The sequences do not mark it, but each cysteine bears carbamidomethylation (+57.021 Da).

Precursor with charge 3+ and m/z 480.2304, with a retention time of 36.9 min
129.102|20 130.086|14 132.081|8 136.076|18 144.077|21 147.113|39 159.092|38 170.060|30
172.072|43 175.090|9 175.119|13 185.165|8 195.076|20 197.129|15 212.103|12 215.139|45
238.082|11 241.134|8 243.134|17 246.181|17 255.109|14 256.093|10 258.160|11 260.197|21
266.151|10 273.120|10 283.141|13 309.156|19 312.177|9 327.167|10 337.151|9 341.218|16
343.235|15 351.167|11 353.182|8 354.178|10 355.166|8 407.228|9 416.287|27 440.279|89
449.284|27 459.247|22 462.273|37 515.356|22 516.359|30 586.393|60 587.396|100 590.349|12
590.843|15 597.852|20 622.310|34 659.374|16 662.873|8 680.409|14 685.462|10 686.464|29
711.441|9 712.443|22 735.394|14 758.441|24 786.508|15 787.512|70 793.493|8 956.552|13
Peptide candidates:
#1 WVDDSTLYFHR [90%]
Formula: C67H91N17O19
Error: +1.2 ppm
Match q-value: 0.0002
From protein: (thale cress) hypothetical protein (At1g21670, A0A178WNC1)
Protein positions: 255-265
Species: Arabidopsis thaliana
Residues whose order the peaks leave open: W1-T6
What each peak is: {"immonium Y": 136.08, "immonium W": 159.09, "y1": 175.12, "a2": 258.16, "y2": 312.18, "y3": 459.25, "y4": 622.31, "y5": 735.39}
Likely co-fragmented peptide: LEQIYLHSLPVK (3+), giving y1 147.11, b2 243.13, y2 246.18, y3 343.24, y6 680.41, y7 793.49, y8 956.55

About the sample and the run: Sample organism: Arabidopsis thaliana. The proteins had been digested by trypsin. Acquired on Orbitrap Fusion Lumos with HCD.